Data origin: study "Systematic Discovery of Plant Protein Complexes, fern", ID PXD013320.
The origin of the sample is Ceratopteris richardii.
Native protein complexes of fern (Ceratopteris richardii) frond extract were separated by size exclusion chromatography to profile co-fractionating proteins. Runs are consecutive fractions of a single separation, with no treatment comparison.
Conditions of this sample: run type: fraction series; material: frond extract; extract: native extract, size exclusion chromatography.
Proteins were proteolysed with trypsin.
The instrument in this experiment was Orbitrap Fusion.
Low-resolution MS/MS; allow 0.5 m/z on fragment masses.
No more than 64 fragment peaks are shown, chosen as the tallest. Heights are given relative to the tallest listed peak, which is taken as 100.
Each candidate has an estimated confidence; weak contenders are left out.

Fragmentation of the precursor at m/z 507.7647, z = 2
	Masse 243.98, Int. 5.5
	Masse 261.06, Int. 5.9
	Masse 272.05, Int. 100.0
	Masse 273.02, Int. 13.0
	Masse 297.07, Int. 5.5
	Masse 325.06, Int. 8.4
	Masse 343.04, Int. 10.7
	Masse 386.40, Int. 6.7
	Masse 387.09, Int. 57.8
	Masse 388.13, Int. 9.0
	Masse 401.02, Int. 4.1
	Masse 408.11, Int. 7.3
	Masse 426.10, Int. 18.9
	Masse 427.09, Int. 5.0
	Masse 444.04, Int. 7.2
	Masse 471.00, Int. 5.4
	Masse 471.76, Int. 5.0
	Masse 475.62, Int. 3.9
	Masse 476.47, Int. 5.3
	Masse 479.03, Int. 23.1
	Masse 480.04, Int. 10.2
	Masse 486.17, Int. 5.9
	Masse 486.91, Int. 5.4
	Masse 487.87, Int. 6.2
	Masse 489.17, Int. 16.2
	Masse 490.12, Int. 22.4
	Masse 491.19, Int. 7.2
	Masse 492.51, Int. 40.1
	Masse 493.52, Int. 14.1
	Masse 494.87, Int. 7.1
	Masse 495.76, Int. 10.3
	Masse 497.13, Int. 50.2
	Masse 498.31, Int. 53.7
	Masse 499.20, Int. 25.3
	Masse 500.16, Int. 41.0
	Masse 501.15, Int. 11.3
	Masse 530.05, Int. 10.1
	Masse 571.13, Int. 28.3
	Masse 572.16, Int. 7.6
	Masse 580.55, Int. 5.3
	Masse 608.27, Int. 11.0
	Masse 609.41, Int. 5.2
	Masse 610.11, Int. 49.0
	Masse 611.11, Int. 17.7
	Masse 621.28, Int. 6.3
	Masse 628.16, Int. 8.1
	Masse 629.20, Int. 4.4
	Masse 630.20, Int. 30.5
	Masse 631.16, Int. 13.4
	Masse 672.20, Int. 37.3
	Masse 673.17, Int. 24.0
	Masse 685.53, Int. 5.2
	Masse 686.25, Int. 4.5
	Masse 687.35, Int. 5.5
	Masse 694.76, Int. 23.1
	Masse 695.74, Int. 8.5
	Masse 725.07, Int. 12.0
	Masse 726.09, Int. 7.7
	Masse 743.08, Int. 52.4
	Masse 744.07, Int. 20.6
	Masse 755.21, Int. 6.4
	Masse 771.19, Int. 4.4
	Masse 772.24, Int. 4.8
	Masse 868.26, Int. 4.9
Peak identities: 272.05 y2 +PR, 387.09 y3 +D, 500.16 y4 +L, 571.13 y5 +A, 672.20 y6 +T, 243.98 b2 +EN, 343.04 b3 +V, 444.04 b4 +T, 628.16 b6 +AL, 868.26 y8-NH3, 325.06 b3-H2O, 426.10 b4-H2O, 497.13 b5-H2O, 498.31 prec-H2O 2+, 388.13 y3 isotope, 501.15 y4 isotope, 572.16 y5 isotope, 629.20 b6 isotope
Interpretation: ENVTALDPR (0.99)
Modifications: none
Precursor error: +0.7 ppm
Matched intensity: 44%
Bond coverage: 6 of 8
Protein: Phosphoribulokinase (KP509_37G044300, A0A8T2Q8H4)
Residues: 132-140
Species: Ceratopteris richardii
Order not shown by the fragments: E1-N2, P8-R9